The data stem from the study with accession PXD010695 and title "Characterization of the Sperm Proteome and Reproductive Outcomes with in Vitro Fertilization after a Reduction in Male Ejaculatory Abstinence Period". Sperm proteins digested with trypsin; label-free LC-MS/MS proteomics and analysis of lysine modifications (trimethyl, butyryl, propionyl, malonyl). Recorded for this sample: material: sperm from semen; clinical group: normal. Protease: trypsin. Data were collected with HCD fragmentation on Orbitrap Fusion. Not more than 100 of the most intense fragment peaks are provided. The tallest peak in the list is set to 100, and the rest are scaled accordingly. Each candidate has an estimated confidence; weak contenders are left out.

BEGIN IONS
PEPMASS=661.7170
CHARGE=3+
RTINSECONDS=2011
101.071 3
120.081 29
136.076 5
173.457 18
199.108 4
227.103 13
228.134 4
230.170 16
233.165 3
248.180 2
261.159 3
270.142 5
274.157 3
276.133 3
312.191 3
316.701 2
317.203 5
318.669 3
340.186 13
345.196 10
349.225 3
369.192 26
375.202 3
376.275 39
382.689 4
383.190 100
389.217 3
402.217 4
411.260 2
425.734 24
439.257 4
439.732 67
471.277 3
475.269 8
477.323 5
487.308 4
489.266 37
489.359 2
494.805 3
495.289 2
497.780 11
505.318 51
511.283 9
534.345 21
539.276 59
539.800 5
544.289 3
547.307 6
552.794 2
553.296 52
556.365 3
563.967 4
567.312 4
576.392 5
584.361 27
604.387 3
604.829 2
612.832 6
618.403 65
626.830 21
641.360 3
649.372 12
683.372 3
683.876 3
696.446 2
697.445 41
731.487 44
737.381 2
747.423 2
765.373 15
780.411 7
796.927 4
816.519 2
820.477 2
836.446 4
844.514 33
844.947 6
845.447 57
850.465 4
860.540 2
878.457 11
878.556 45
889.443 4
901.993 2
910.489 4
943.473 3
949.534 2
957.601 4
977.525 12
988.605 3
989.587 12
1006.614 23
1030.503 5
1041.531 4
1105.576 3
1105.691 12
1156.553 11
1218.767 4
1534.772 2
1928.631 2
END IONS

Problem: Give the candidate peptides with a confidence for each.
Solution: (+229.16)-N(+0.98)GHPEIVQFLLEK(+229.16)
Probability correct: 0.99

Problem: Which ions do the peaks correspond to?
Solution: b5++ (383.190) | b6++ (439.732) | y3 (618.403) | b3 (539.276) | b8++ (553.296) | y2 (505.318) | y5 (878.556) | y4 (731.487) | y1 (376.275) | b7++ (489.266) | immonium F (120.081) | y6 (1006.614) | b9++ (626.830) | tag ion (230.170) | b5 (765.373) | int. PE (227.103) | int. PEI (340.186) | b7 (977.525) | y7 (1105.691) | y6-NH3 (989.587) | b6 (878.457) | b1 (345.196) | a3 (511.283) | b3++ (270.142) | a1 (317.203) | int. VQ (228.134) | a6 (850.465) | int. PEIV (439.257) | int. PE-CO (199.108) | y8 (1218.767) | int. PEIVQ (567.312) | b2 (402.217) | y2-H2O (487.308) | int. FL (261.159) | int. QF (276.133) | y6-H2O (988.605) | b10++ isotope (683.876) | int. FL-CO (233.165) | int. QFL (389.217) | b4++ (318.669) | y6-H2O++ (494.805) | b10++ (683.372) | b8 (1105.576) | int. VQF (375.202) | immonium Q (101.071) | b8-H2O++ (544.289) | y5-H2O (860.540) | a5 (737.381) | a7 (949.534)

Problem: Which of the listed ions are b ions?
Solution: b1, b2, b3, b4, b5, b6, b7, b8, b9 and b10.

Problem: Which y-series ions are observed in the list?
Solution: y1, y2, y3, y4, y5, y6, y7 and y8.

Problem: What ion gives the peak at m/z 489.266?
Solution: At m/z 489.266: b7++, corresponding to the first 7 residues (NGHPEIV), charge 2+.

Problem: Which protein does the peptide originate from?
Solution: NAD-capped RNA hydrolase NUDT12 (NUDT12, Q9BQG2), residues 56 to 68.